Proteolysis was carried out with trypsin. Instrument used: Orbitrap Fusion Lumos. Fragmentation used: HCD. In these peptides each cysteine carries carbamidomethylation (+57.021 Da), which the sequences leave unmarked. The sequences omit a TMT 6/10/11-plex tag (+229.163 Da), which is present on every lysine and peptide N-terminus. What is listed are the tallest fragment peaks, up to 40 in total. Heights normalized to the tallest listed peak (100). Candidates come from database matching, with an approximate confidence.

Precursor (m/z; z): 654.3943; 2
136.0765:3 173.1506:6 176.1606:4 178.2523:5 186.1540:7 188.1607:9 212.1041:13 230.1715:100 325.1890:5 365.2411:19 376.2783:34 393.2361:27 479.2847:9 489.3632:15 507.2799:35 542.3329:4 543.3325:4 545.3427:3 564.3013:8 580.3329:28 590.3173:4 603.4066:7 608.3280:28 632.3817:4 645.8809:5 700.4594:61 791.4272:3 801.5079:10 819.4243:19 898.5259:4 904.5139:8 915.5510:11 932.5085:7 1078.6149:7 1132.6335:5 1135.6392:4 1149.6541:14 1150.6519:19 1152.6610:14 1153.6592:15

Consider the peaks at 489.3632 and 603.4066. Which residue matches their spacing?
gap=114.0434; residue=asparagine (N); residue mass=114.0429

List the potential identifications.
YNTPNIK (secure, 99%)

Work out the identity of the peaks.
| m/z | ion |
|---|---|
| 230.17 | cleaved tag |
| 700.46 | y4 |
| 507.28 | b2 |
| 376.28 | y1 |
| 608.33 | b3 |
| 580.33 | a3 |
| 393.24 | b1 |
| 365.24 | a1 |
| 819.42 | b5 |
| 489.36 | y2 |
| 212.10 | int PN |
| 915.55 | y6 |
| 801.51 | y5 |
| 479.28 | a2 |
| 904.51 | a6 |
| 603.41 | y3 |
| 932.51 | b6 |
| 645.88 | parent-NH3 2+ |
| 325.19 | int PNI |
| 590.32 | b3-H2O |
| 898.53 | y6-NH3 |
| 791.43 | a5 |
| 136.08 | immonium Y |

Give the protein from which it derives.
UspA domain protein (Dhaf_0870, B8FX47), residues 41 to 47.

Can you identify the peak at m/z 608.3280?
The peak at m/z 608.3280 is b3: the first 3 residues (YNT), charge 1+.

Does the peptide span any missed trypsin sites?
Zero.

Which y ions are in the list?
y1, y2, y3, y4, y5 and y6.